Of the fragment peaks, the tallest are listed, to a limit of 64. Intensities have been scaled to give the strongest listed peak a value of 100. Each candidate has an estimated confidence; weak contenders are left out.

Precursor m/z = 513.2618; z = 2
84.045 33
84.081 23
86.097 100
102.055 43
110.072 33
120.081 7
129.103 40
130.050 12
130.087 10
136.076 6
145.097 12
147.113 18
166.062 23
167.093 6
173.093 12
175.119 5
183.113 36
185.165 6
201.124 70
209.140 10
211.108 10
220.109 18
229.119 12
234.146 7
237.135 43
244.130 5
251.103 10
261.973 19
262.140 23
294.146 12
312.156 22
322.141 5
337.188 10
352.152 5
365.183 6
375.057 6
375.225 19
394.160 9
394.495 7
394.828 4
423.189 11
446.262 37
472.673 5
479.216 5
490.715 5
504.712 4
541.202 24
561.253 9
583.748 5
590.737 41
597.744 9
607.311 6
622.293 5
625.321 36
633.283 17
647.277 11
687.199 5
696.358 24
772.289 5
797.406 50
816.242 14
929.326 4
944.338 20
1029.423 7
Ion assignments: none
Ranked matches: no peptide assigned
Precursor neutral mass: 1024.509 Da

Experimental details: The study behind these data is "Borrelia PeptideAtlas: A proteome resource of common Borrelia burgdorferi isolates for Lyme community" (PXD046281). This sample is of Borreliella burgdorferi origin. Experimental condition: run type: fraction series; strain: B31-5A4; extract: total proteome, high pH reversed-phase fractionation; fraction: fraction 8.